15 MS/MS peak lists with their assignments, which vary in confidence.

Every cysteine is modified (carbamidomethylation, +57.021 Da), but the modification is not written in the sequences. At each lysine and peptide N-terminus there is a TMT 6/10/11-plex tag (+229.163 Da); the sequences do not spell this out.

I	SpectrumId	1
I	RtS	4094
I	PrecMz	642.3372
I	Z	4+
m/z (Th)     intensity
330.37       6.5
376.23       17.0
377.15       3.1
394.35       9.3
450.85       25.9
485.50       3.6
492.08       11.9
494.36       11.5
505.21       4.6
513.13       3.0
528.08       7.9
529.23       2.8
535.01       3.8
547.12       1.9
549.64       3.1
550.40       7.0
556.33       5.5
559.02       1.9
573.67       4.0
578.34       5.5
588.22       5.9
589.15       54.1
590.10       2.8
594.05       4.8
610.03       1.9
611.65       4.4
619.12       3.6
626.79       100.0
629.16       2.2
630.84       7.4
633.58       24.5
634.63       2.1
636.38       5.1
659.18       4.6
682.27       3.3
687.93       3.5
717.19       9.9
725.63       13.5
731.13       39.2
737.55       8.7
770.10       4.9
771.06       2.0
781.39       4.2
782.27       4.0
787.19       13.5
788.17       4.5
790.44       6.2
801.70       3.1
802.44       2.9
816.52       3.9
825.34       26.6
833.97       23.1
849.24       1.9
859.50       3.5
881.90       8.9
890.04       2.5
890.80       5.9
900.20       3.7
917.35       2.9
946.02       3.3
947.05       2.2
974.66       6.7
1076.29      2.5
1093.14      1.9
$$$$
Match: VQAMQISEKEDDDNEK, probability 99%
Precursor error: -0.2 ppm
Matched intensity: 35%
Bond coverage: 11 of 15
Protein match: Protein CDV3 (Cdv3, Q4VAA2)
Peak annotations: y1+ at 376.23, y1+ M+1 at 377.15, b5++ at 394.35, b6++ at 450.85, b7++ at 494.36, y2+ at 505.21, b3+ at 528.08, b3+ M+1 at 529.23, y3+ at 619.12, b4+ at 659.18, y8++ at 725.63, b9++ at 737.55, b5+ at 787.19, b5+ M+1 at 788.17, y9++ at 790.44, y10-NH3++ or y10-H2O++ at 825.34, y10++ at 833.97, y5+ at 849.24, b11++ at 859.50, y11-NH3++ or y11-H2O++ at 881.90, b6+ at 900.20, y7-NH3+ at 1076.29

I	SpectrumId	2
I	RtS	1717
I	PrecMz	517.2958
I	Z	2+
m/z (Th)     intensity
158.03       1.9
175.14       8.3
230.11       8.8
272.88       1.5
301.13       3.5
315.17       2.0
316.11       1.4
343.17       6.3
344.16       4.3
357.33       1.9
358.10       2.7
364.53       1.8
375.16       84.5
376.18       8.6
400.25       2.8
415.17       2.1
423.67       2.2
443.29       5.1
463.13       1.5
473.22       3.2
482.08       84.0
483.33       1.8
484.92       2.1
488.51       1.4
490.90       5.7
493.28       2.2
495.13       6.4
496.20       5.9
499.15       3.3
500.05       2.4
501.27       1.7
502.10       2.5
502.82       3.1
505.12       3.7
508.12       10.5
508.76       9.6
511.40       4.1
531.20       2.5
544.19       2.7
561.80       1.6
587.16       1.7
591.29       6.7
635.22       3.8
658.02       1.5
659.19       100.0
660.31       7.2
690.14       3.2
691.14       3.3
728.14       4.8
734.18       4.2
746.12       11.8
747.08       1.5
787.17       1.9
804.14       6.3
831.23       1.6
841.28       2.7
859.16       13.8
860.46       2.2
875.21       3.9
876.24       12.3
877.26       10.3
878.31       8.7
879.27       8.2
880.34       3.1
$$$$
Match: NVTDSLR, probability 98%
Precursor error: +0.4 ppm
Matched intensity: 51%
Bond coverage: 5 of 6
Protein match: Oxysterol-binding protein-related protein 11 (Osbpl11, Q8CI95)
Peak annotations: y1+ at 175.14, y3-NH3+ at 358.10, y3+ at 375.16, y3+ M+1 at 376.18, a2+ at 415.17, b2+ at 443.29, y4-NH3+ at 473.22, p-H2O++ at 508.12, b3+ at 544.19, y5+ at 591.29, b4+ at 659.19, b4+ M+1 at 660.31, b5+ at 746.12, b5+ M+1 at 747.08, b6-H2O+ at 841.28, b6+ at 859.16

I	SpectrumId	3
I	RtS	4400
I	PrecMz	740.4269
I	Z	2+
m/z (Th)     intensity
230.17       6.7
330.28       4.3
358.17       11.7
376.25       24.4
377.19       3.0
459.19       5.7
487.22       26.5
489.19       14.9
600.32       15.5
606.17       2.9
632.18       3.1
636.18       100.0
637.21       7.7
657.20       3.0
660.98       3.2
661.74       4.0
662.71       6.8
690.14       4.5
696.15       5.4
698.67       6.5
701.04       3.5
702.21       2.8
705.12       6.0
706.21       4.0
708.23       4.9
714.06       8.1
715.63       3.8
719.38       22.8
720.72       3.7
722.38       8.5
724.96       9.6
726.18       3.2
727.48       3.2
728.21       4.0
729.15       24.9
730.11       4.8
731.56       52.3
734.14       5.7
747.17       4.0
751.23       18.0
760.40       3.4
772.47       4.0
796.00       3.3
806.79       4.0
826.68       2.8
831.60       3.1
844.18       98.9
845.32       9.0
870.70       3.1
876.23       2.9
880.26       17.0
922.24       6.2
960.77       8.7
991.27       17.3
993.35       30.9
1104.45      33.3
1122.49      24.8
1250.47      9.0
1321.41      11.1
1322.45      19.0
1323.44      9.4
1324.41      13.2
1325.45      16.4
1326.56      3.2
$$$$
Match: QELEDFLK, probability 99%
Precursor error: +0.4 ppm
Matched intensity: 66%
Bond coverage: 7 of 7
Protein match: Rab GTPase-binding effector protein 1 (Rabep1, O35551)
Peak annotations: b1+ or y1-H2O+ at 358.17, y1+ or y4++ at 376.25, a2+ at 459.19, b2+ at 487.22, y2+ at 489.19, b3+ at 600.32, y3+ at 636.18, y3+ M+1 at 637.21, b4+ at 729.15, b4+ M+1 at 730.11, p-H2O++ at 731.56, y4+ at 751.23, b5+ at 844.18, b5+ M+1 at 845.32, y5+ at 880.26, b6+ at 991.27, y6+ at 993.35, b7+ at 1104.45, y7+ at 1122.49

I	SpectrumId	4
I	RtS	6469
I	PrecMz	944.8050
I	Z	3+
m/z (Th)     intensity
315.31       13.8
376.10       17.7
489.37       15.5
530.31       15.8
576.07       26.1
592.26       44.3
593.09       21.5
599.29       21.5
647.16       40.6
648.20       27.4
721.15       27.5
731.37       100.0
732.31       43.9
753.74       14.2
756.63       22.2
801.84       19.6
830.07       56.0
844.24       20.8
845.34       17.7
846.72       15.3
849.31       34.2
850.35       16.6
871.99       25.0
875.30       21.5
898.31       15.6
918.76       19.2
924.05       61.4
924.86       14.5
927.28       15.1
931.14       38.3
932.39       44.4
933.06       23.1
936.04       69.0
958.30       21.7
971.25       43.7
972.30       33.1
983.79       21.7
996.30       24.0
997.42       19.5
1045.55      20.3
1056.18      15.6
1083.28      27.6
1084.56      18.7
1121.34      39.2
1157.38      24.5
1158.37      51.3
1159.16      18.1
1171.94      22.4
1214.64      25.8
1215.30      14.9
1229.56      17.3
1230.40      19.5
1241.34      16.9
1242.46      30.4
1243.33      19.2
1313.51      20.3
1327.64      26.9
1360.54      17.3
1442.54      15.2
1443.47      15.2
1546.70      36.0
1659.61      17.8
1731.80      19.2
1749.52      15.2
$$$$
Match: ELADDVVGSVLDCFSFQETDK, probability 99%
Precursor error: -0.3 ppm
Matched intensity: 36%
Bond coverage: 11 of 20
Protein match: Tubulin-specific chaperone D (Tbcd, Q8BYA0)
Peak annotations: y1+ at 376.10, y3+ at 592.26, y3+ M+1 at 593.09, y4+ at 721.15, y10++ at 753.74, b13++ at 801.84, a6+ at 844.24, y5+ at 849.31, y5+ M+1 at 850.35, b14++ at 875.30, b15++ at 918.76, y14++ at 931.14, b7+ at 971.25, b7+ M+1 at 972.30, y6+ at 996.30, b17++ at 1056.18, y7+ at 1083.28, b18++ at 1121.34, y19-H2O++ or b19++ at 1171.94, b10+ at 1214.64, y8+ at 1230.40, b11+ at 1327.64, b12+ at 1442.54, b12+ M+1 at 1443.47, b14+ at 1749.52

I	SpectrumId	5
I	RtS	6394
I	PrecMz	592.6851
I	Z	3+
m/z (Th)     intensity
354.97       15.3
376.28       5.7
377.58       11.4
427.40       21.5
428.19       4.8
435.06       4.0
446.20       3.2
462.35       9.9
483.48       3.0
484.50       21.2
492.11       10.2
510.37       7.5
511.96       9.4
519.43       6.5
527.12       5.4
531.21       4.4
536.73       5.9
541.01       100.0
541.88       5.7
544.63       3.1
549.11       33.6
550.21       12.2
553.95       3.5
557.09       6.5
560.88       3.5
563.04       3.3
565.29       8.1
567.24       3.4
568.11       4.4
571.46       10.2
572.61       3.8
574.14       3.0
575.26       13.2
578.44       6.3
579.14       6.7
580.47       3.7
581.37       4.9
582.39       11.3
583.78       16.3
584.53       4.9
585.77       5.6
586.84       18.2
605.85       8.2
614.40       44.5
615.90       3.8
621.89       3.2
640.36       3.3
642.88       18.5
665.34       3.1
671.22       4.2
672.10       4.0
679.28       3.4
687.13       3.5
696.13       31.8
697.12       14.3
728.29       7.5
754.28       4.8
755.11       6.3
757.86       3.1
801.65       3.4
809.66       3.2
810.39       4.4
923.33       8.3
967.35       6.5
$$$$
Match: VQAILVNIFGGIM(ox)R, probability 99%
Precursor error: +0.2 ppm
Matched intensity: 58%
Bond coverage: 7 of 13
Protein match: Succinate--CoA ligase [ADP-forming] subunit beta, mitochondrial (Sucla2, Q9Z2I9)
Peak annotations: b6++ at 427.40, y3+ at 435.06, y8++ at 462.35, b7++ at 484.50, y4+ at 492.11, y9++ at 511.96, b8++ at 541.01, y5+ at 549.11, y5+ M+1 at 550.21, p-H2O+++ at 586.84, b9++ at 614.40, b10++ at 642.88, y6+ at 696.13, y6+ M+1 at 697.12, b5+ at 754.28, y8+ at 923.33, b7+ at 967.35

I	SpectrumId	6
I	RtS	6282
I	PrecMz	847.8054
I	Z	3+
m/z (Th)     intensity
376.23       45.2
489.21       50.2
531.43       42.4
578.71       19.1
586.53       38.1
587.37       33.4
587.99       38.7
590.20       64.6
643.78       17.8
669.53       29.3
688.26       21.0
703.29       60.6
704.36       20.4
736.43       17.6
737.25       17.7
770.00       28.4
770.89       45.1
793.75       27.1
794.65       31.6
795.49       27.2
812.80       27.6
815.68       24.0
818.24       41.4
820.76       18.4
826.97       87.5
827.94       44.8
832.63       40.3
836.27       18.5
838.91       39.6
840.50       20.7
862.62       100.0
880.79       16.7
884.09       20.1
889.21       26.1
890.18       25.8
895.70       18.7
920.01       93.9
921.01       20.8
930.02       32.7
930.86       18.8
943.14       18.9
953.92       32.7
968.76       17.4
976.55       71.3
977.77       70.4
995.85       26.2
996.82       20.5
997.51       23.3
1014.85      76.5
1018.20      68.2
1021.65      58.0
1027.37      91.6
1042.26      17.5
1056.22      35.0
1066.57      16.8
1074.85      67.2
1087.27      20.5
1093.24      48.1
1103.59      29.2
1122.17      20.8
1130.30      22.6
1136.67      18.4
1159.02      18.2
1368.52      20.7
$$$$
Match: VLYFGDHIYSDLADLTLK, probability 99%
Precursor error: +0.5 ppm
Matched intensity: 34%
Bond coverage: 9 of 17
Peak annotations: y1+ at 376.23, y2+ at 489.21, y3+ at 590.20, b9++ at 669.53, y4+ at 703.29, y4+ M+1 at 704.36, y5+ at 818.24, b12++ at 826.97, b13++ at 862.62, y14++ at 895.70, b14++ at 920.01, y15++ at 968.76, b15++ at 976.55, b16++ at 1027.37

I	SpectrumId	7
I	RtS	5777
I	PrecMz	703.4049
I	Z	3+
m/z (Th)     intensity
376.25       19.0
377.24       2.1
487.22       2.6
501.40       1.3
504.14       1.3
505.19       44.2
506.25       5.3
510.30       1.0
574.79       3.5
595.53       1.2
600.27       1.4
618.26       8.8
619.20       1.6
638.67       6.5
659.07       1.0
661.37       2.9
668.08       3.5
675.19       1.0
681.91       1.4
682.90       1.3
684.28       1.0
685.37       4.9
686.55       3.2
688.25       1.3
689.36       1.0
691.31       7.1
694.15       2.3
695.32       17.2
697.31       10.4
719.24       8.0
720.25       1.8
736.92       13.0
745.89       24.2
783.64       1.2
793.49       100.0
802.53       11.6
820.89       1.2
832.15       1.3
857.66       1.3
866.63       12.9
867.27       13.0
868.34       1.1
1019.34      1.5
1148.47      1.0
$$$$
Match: AFSGLNSLEQLTLEK, probability 99%
Precursor error: -0.1 ppm
Matched intensity: 83%
Bond coverage: 6 of 14
Protein match: Leucine-rich repeat and immunoglobulin-like domain-containing nogo receptor-interacting protein 1 (Lingo1, Q9D1T0)
Peak annotations: y1+ at 376.25, y1+ M+1 at 377.24, y2-H2O+ at 487.22, y2+ at 505.19, y2+ M+1 at 506.25, b9++ at 574.79, y3+ at 618.26, y3+ M+1 at 619.20, b10++ at 638.67, b11++ at 695.32, p-H2O+++ at 697.31, y4+ at 719.24, y4+ M+1 at 720.25, b12-H2O++ at 736.92, b12++ at 745.89, b13-H2O++ at 793.49, b13++ at 802.53, b14++ at 867.27

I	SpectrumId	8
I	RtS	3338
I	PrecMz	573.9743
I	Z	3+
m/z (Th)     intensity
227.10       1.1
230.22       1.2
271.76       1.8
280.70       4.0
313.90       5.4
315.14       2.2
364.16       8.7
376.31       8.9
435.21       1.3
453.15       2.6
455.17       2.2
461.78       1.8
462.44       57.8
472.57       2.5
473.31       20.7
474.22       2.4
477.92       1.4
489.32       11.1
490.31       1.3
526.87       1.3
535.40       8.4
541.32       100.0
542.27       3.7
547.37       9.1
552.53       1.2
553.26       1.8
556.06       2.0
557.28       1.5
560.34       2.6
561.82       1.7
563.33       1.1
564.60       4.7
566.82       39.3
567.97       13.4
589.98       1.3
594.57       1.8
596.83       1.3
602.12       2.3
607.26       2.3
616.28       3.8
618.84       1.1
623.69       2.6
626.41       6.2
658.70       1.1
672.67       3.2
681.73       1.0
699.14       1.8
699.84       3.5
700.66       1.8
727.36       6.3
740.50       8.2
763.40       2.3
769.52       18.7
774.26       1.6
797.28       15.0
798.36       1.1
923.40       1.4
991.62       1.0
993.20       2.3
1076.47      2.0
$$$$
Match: SSS(ph)PEPVTHLK, probability 35% or SS(ph)SPEPVTHLK, probability 35% or S(ph)SSPEPVTHLK, probability 25%
The peaks do not settle the modification site.
Protein match: Rho GTPase-activating protein 1 (Arhgap1, Q5FWK3)
Peak annotations under the best match: y3++ at 313.90, y4++ at 364.16, y1+ at 376.31, y6++ at 462.44, b3-H3PO4+ at 473.31, b3-H3PO4+ M+1 at 474.22, y2+ at 489.32, y2+ M+1 at 490.31, p-H3PO4+++ at 541.32, b9-H2O++ at 607.26, b9++ at 616.28, b10-H3PO4++ at 623.69, y3+ at 626.41, b10++ at 672.67, y4+ at 727.36, b5+ at 797.28, b5+ M+1 at 798.36

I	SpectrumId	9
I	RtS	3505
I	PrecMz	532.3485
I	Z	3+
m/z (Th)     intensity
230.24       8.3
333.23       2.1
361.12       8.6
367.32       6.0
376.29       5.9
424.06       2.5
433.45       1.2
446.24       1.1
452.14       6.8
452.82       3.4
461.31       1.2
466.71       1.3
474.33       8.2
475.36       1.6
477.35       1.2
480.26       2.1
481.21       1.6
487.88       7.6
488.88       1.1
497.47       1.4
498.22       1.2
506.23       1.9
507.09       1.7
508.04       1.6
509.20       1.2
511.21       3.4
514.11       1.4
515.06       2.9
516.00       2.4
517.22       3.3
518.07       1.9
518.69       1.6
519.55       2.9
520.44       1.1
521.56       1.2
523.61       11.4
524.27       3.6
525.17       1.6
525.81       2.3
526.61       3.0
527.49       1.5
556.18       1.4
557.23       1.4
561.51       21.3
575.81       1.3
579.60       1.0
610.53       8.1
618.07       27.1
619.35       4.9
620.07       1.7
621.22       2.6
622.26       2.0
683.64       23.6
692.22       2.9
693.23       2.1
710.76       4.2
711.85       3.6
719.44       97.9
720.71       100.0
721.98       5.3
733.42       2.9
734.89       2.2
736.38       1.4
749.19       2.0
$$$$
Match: MIFAGIKK, probability 99%
Precursor error: -0.8 ppm
Matched intensity: 21%
Bond coverage: 5 of 7
Peak annotations: a1+ at 333.23, b1+ at 361.12, y1+ at 376.29, b2+ at 474.33, b2+ M+1 at 475.36, y5++ at 487.88, y6++ at 561.51, b7++ at 610.53, y7++ at 618.07, b3+ at 621.22, y2+ at 733.42

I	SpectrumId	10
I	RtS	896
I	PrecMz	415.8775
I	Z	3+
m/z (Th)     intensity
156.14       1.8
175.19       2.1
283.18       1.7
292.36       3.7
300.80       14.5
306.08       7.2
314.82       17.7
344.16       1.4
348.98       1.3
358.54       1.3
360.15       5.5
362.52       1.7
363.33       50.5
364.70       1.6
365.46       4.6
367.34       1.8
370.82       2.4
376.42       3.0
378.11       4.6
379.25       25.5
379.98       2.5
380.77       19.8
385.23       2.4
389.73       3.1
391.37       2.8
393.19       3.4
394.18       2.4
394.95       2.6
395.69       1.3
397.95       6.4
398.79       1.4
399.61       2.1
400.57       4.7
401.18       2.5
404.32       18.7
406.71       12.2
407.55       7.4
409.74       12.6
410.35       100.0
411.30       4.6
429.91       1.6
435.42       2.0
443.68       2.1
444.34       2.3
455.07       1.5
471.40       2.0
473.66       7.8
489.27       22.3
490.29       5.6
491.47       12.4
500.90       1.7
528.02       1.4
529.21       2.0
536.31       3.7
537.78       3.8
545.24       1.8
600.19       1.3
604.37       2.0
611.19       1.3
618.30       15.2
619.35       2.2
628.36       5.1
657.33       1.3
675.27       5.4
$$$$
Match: FNHEENAR, probability 99%
Precursor error: +0.5 ppm
Matched intensity: 26%
Bond coverage: 4 of 7
Protein match: Sprouty-related, EVH1 domain-containing protein 1 (Spred1, Q924S8)
Peak annotations: y1+ at 175.19, y5-H2O++ at 300.80, b3++ at 314.82, y3+ at 360.15, b4++ at 379.25, b5++ at 443.68, y4+ at 489.27, y4+ M+1 at 490.29, b7++ at 536.31, y5+ at 618.30, y5+ M+1 at 619.35, b3+ at 628.36

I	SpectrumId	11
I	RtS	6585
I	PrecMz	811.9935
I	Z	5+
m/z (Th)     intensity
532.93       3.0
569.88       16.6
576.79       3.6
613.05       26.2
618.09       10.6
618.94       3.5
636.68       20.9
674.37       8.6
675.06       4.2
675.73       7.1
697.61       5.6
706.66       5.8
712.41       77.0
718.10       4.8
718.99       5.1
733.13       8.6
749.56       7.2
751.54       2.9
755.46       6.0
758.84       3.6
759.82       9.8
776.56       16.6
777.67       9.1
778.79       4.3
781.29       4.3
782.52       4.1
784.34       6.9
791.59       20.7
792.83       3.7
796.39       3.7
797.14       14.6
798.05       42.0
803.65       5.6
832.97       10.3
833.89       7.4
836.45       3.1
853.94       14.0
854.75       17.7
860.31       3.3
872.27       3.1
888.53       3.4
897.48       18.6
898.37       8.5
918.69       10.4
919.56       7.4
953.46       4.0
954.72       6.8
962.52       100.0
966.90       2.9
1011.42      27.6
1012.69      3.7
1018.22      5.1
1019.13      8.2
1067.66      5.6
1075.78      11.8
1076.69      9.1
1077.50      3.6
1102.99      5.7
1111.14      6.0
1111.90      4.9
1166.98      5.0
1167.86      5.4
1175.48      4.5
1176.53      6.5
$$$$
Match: KADYQAVDDEIEANIEEIDANEEDIDDGFRR, probability 90%
Precursor error: +0.6 ppm
Matched intensity: 17%
Bond coverage: 8 of 30
Peak annotations: b7++ at 618.09, b9++ at 733.13, b3-H2O+ at 755.46, y13++ at 776.56, y14++ at 832.97, b11++ at 853.94, y15++ at 897.48, b12++ or b4-H2O+ at 918.69, y18++ at 1075.78, y19++ at 1111.14, y20++ at 1175.48

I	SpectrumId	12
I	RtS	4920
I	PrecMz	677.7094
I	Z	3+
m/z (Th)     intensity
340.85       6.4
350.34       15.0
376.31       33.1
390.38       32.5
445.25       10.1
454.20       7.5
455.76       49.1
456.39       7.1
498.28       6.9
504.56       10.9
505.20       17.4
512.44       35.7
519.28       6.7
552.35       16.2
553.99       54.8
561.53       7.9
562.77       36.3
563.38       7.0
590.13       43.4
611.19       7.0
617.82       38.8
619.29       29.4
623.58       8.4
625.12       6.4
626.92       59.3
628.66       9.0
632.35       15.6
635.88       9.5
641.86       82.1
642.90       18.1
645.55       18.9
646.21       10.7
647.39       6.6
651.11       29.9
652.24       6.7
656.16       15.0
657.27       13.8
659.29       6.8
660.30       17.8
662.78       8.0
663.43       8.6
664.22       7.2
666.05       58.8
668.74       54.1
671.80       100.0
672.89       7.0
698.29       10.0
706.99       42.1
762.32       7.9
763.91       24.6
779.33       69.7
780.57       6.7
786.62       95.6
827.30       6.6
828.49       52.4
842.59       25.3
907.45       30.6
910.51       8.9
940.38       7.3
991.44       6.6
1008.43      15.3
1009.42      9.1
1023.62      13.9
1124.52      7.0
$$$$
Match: SHIIVMLTQCNEK, probability 99%
Precursor error: +0.3 ppm
Matched intensity: 55%
Bond coverage: 9 of 12
Peak annotations: b4++ at 340.85, y1+ at 376.31, b5++ or y4++ at 390.38, b2+ at 454.20, b6++ at 455.76, y6++ at 504.56, b7++ at 512.44, y7-H2O++ at 552.35, b8-H2O++ at 553.99, y7++ at 561.53, b8++ at 562.77, b9-H2O++ or y8-H2O++ at 617.82, y3+ at 619.29, y8++ or b9++ at 626.92, p-H2O+++ at 671.80, b10-NH3++ or b10-H2O++ at 698.29, b10++ at 706.99, y4-NH3+ at 762.32, b11++ at 763.91, y4+ at 779.33, b12++ at 828.49, y5+ at 907.45, b6+ at 910.51, y6-NH3+ at 991.44, y6+ at 1008.43, y6+ M+1 at 1009.42, b7+ at 1023.62, b8+ at 1124.52

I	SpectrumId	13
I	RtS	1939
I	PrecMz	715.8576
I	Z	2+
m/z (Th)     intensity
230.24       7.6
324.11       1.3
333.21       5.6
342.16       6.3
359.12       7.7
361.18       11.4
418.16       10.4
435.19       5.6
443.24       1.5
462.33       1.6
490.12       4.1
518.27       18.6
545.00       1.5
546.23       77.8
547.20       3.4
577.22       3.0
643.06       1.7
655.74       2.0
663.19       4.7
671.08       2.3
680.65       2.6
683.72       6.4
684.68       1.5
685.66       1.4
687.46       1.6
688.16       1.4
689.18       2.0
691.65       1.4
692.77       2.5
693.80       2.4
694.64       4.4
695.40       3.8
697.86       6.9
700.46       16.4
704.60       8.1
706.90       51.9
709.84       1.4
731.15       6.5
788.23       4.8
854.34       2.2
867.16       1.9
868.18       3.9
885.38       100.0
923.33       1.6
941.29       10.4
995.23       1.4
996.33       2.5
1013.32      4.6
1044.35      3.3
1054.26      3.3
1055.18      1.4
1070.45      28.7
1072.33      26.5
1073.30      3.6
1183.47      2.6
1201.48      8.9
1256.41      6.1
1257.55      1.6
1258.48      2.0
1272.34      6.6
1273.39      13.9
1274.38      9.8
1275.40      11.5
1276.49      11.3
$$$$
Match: MGQPGPGSMPSR, probability 99%
Precursor error: -0.2 ppm
Matched intensity: 72%
Bond coverage: 9 of 11
Protein match: Ataxin-2 (Atxn2, O70305)
Peak annotations: a1+ at 333.21, y3-NH3+ at 342.16, y3+ at 359.12, b1+ at 361.18, b2+ at 418.16, y4+ at 490.12, a3+ at 518.27, b3+ at 546.23, b3+ M+1 at 547.20, y5+ at 577.22, b5+ at 700.46, p-H2O++ at 706.90, y7+ at 731.15, y8+ at 788.23, b7+ at 854.34, y9+ at 885.38, b8+ at 941.29, y10-NH3+ at 996.33, y10+ at 1013.32, y11+ at 1070.45, b9+ at 1072.33, b9+ M+1 at 1073.30, b11+ at 1256.41, b11+ M+1 at 1257.55

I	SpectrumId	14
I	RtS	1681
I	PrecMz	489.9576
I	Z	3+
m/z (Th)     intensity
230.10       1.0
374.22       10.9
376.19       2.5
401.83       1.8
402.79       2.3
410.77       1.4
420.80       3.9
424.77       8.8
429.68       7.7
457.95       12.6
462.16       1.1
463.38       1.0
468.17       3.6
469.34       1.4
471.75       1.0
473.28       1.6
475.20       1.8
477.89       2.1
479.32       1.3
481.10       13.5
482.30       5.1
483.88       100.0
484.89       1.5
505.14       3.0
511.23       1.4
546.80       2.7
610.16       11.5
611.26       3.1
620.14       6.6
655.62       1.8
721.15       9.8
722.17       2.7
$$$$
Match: APIVHTDEK, probability 99%
Precursor error: +0.7 ppm
Matched intensity: 73%
Bond coverage: 5 of 8
Protein match: Nuclear pore membrane glycoprotein 210 (Nup210, Q9QY81)
Peak annotations: b5++ at 374.22, y1+ at 376.19, b6++ at 424.77, y5++ at 429.68, p-H2O+++ at 483.88, y2+ at 505.14, b8++ at 546.80, b4+ at 610.16, b4+ M+1 at 611.26, y3+ at 620.14, y4+ at 721.15, y4+ M+1 at 722.17

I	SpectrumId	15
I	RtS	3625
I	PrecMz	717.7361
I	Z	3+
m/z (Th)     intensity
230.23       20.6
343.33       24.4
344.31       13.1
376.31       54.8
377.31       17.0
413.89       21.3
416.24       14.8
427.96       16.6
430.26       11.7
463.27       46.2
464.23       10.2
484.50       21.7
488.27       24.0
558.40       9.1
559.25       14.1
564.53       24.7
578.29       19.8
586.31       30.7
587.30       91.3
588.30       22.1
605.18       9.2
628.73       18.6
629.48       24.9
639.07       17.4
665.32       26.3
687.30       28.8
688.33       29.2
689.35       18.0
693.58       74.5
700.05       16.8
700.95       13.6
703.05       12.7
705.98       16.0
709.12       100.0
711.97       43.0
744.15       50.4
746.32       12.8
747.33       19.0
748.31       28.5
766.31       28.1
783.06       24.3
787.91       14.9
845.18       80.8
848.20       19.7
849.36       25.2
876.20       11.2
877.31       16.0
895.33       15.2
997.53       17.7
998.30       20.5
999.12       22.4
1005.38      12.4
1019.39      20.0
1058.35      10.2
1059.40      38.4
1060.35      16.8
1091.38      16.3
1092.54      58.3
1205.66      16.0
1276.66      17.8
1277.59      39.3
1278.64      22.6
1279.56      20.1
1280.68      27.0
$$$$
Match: KPGIICEETSDSK, probability 99%
Precursor error: +0.1 ppm
Matched intensity: 44%
Bond coverage: 11 of 12
Protein match: Leucine-rich repeat-containing protein 49 (Lrrc49, Q91YK0)
Peak annotations: y1+ at 376.31, y1+ M+1 at 377.31, b4++ at 427.96, y2+ at 463.27, y2+ M+1 at 464.23, b5++ at 484.50, b6++ at 564.53, y3+ at 578.29, b1+ at 587.30, b1+ M+1 at 588.30, b7++ at 628.73, y4+ at 665.32, b8++ at 693.58, y10++ at 705.98, p-H2O+++ at 711.97, b9++ at 744.15, y5-H2O+ at 748.31, y5+ at 766.31, y12++ at 783.06, b10++ at 787.91, b11++ at 845.18, y6+ at 895.33

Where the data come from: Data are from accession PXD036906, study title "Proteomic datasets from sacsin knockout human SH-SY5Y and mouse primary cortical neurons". Source species: Mus musculus. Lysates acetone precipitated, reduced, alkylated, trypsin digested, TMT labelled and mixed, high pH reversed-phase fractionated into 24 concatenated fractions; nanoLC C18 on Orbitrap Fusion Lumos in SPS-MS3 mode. The protease used was trypsin. Fragmented by CID. Fragments were measured at unit resolution, so match them within 0.5 m/z.